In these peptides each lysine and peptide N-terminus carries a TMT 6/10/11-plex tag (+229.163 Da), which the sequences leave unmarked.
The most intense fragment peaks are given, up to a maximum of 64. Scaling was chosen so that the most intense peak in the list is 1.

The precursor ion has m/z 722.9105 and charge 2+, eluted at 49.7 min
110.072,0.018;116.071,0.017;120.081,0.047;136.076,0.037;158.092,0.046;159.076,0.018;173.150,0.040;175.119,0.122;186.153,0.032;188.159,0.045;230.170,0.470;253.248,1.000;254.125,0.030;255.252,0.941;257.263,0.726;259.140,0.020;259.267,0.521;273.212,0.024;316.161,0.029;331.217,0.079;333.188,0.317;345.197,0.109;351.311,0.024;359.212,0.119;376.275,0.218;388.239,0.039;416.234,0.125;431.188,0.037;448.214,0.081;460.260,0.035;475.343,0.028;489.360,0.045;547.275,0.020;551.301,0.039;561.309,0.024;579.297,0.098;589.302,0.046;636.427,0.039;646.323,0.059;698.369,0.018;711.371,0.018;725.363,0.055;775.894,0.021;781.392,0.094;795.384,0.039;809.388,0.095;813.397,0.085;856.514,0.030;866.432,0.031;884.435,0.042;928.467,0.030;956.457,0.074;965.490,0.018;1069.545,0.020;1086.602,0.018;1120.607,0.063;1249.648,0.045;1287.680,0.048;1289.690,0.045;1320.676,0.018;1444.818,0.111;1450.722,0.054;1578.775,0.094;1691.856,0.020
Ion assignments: 376.275 -> y_1; 489.360 -> y_2; 636.427 -> y_3; 856.514 -> y_5; 1086.602 -> y_7; 359.212 -> b_1; 460.260 -> b_2; 589.302 -> b_3; 646.323 -> b_4; 809.388 -> b_5; 956.457 -> b_6; 1069.545 -> b_7; 331.217 -> a_1; 561.309 -> a_3; 781.392 -> a_5; 120.081 -> imm F; 136.076 -> imm Y; 230.170 -> cleaved tag
Ranked matches:
1) ETEGYFIK - 0.90
Elemental formula: C62[13C]8H107N11[15N]2O19
Error: +3.4 ppm
Bond coverage: 7 of 7
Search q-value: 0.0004
Observed mass: 1443.806 Da
Probable second peptide in the scan: DAYFSAIDGTR (2+), giving 175.119 -> y_1; 333.188 -> y_3; 416.234 -> b_2; 448.214 -> y_4; 579.297 -> b_3; 813.397 -> b_5; 866.432 -> y_8; 884.435 -> b_6

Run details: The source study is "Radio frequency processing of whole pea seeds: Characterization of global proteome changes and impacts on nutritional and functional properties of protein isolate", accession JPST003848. Organism: Lathyrus oleraceus subsp. oleraceus. Conditions of this sample: material: seed protein isolate. The proteins had been digested by trypsin. Spectrometer: Q Exactive.